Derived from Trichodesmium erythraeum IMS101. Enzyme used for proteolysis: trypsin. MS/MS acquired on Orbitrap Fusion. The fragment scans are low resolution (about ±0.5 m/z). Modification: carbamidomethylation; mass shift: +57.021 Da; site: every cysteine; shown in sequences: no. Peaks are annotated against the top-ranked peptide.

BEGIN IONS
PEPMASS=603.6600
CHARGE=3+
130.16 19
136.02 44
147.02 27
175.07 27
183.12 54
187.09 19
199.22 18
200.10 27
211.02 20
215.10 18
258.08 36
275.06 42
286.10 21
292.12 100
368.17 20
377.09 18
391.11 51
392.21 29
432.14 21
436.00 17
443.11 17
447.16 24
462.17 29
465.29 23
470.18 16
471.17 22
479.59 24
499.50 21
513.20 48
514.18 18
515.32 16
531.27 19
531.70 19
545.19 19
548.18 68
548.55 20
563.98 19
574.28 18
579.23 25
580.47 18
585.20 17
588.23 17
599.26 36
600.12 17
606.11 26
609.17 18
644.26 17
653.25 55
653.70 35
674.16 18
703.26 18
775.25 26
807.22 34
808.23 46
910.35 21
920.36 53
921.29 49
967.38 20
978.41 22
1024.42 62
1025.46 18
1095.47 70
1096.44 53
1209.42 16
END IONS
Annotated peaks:
175.07 → y1
462.17 → y4
599.26 → y5
910.35 → y8
967.38 → y9
1024.42 → y10
513.20 → y10++
1095.47 → y11
653.25 → y13++
436.00 → y13+++
292.12 → b2
391.11 → b3
674.16 → b13++
644.26 → y13-H2O++
275.06 → b2-NH3
548.18 → y11++ or b11++
136.02 → immonium Y
600.12 → y5 M+1
1025.46 → y10 M+1
1096.44 → y11 M+1
Sequences that fit:
  YQVIPIAGGPVDHSTVR [99%]
Modifications: none; Chemical formula: C81H129N23O24; Calculated monoisotopic mass: 1807.9581 Da; Explained intensity: 43%; Bond coverage: 10 of 16; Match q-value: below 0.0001; From protein: Ferredoxin (Tery_2579, Q111P8); Residues: 120-136; Organism: Trichodesmium erythraeum; Precursor neutral mass: 1807.958 Da